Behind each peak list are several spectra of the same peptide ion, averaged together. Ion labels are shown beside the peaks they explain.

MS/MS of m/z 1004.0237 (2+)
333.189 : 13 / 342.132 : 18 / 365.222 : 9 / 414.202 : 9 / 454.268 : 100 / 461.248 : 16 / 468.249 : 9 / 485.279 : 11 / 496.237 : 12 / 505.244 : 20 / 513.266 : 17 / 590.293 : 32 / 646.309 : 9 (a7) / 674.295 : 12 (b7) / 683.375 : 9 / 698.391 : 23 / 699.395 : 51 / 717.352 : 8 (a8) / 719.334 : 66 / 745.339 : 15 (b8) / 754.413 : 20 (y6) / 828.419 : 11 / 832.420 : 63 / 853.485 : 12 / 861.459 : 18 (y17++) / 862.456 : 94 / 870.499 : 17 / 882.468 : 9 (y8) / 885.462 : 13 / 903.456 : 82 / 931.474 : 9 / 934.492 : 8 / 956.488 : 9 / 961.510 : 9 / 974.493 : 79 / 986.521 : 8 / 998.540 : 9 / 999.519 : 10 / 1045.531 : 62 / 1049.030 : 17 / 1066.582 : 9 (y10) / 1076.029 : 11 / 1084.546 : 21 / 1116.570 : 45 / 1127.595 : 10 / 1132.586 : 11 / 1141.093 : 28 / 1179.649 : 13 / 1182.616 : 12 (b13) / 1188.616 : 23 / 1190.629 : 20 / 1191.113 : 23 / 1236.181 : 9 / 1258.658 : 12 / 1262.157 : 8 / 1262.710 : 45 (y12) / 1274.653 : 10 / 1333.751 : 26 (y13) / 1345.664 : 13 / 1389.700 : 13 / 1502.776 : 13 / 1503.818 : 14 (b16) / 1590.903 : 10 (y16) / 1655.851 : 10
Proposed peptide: PMGMSGIAPVLAGAHLEDLK
Confidence: 90%
Modifications: none | Molecular formula: C88H147N23O26S2 | Calculated mass: 2006.0329 Da | Explained intensity: 14% | Bond coverage: 9 of 19 | Species: Escherichia coli | Order not shown by the fragments: P1-G3, S5-I7, P9-V10, L11-A12, H15-L16, E17-K20

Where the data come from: Taxonomy: Escherichia coli. MS2 fragmentation method: HCD.